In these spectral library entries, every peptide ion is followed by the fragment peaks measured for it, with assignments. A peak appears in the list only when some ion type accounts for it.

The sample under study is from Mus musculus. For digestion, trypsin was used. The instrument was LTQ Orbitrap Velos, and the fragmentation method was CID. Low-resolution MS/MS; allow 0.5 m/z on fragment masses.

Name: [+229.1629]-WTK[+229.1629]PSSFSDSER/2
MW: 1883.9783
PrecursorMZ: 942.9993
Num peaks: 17
391.16 43 y3
416.26 11 b1
735.48 16 y11^2+
747.82 16 b9^2+
846.66 16 a3
856.11 22 b11^2+
874.56 52 b3
875.74 13 b3 13C
914.24 15 y8
934.07 54 precursor-H2O^2+
1011.42 59 y9
1012.54 19 y9 13C
1469.62 13 y11
1494.76 100 b9
1495.80 11 b9 13C
1710.84 38 b11
1711.73 10 b11 13C
Estimated confidence: confident